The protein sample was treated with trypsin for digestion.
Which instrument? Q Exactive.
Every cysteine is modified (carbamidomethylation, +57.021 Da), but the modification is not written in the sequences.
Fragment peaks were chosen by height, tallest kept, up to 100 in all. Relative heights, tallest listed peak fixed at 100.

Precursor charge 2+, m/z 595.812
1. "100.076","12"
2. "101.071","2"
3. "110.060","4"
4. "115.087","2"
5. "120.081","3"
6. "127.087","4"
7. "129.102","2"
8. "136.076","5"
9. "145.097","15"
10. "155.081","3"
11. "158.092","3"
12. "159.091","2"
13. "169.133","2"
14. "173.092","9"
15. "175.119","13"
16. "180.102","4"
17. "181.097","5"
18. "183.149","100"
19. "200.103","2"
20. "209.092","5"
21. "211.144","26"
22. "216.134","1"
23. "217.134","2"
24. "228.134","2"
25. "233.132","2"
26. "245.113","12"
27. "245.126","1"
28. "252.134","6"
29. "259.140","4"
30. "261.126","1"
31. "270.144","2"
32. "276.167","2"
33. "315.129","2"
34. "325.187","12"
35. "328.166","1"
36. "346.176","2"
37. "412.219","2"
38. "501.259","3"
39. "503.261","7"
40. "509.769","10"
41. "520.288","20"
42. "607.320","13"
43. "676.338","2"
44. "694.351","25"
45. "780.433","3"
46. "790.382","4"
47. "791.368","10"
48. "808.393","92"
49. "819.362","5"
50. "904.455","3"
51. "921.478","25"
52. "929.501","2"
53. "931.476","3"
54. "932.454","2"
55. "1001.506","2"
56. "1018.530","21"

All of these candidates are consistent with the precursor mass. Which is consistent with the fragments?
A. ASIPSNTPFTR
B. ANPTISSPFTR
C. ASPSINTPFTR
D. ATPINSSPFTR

D, ATPINSSPFTR. Ion types: b and y; matched: 3 for A, 5 for B, 3 for C and 11 for D.

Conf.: high, 99%
Peak annotations:
m/z 175.12: y1
m/z 276.17: y2
m/z 520.29: y4
m/z 607.32: y5
m/z 694.35: y6
m/z 808.39: y7
m/z 921.48: y8
m/z 1018.53: y9
m/z 509.77: y9^2
m/z 173.09: b2
m/z 270.14: b3
m/z 158.09: y1-17
m/z 259.14: y2-17
m/z 503.26: y4-17
m/z 676.34: y6-18
m/z 790.38: y7-18
m/z 791.37: y7-17
m/z 904.46: y8-17
m/z 1001.51: y9-17
m/z 501.26: y9-17^2
m/z 155.08: b2-18
m/z 252.13: b3-18
m/z 145.10: a2
m/z 183.15: PI-28 internal
m/z 211.14: PI internal
m/z 217.13: PF-28 internal
m/z 228.13: IN internal
m/z 245.13: PF internal
m/z 325.19: PIN internal
m/z 328.17: PFT-18 internal
m/z 346.18: PFT internal
m/z 412.22: PINS internal
m/z 120.08: imm(F)